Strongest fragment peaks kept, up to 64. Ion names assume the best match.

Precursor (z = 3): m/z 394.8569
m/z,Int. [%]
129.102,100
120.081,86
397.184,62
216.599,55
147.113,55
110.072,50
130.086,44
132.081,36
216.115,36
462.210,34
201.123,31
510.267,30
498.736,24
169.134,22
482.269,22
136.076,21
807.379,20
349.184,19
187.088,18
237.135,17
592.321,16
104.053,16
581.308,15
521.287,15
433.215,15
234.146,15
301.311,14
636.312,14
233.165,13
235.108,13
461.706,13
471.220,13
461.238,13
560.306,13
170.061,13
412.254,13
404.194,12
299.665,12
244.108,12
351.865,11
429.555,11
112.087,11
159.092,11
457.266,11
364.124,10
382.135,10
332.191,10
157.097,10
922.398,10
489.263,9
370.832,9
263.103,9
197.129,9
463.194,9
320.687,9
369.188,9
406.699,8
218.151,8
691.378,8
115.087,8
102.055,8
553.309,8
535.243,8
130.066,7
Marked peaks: 147.11 -> y1, 521.29 -> y4, 636.31 -> y5, 807.38 -> y7, 404.19 -> y7 2+, 922.40 -> y8, 461.71 -> y8 2+, 535.24 -> y9 2+, 129.10 -> y1-H2O, 130.09 -> y1-NH3, 233.17 -> a2, 104.05 -> M immonium, 112.09 -> R-NH3 immonium, 120.08 -> F immonium
Candidates, best first: {"IFDGNDSMRK": 0.99}
Modifications: none | Elemental formula: C49H79N15O17S | Theoretical neutral mass: 1181.5499 Da | Mass error: -0.9 ppm | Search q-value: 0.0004 | Organism: Mus musculus | Precursor neutral mass: 1181.549 Da | Order not fixed by the main ion series: G4-N5, S7-R9

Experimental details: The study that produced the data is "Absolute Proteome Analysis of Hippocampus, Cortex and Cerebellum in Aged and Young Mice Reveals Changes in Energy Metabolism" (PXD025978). In terms of species, the sample is from Mus musculus. Label-free total protein approach proteomics comparing young (1 month) and aged (22 month) mouse brains. Hippocampus, frontal cortex and cerebellum from five animals per age group were analysed to assess age-related changes in energy metabolism and neurotransmission proteins. Digestion of the proteins employed trypsin. Note that the data were acquired on Q Exactive HF with HCD fragmentation.